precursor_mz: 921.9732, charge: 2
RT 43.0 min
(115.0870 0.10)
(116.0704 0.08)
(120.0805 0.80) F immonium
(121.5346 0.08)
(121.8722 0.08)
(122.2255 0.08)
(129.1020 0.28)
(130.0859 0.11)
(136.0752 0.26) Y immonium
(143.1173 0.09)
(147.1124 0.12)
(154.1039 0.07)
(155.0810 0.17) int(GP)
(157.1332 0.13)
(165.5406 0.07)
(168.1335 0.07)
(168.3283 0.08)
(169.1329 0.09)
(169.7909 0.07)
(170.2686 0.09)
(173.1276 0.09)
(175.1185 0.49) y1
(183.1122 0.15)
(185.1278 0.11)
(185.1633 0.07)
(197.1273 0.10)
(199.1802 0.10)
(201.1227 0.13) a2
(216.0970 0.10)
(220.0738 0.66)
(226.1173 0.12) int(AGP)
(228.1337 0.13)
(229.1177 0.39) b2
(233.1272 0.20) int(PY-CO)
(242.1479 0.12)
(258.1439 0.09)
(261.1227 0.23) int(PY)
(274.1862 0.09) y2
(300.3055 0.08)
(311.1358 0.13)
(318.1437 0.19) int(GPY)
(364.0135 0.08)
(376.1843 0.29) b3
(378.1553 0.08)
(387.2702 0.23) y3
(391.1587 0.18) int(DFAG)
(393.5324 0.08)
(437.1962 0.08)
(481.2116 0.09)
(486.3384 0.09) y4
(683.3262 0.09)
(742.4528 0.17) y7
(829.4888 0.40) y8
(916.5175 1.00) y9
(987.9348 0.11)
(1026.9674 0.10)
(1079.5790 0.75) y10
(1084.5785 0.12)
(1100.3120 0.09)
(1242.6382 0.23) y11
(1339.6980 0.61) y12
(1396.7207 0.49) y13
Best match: IDFAGPYYSSGQAVLVR
Conf.: 99%
Formula: C85H127N21O25
Calculated monoisotopic mass: 1841.9312 Da
Error: +0.4 ppm
Intensity explained: 62%
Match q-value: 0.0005
Stretches of unproven order: I1-D2, G11-A13

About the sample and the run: Sample conditions: organism: Homo sapiens; material: ancient dental calculus; protein fraction: insoluble (GuHCl). The proteins were cleaved with trypsin.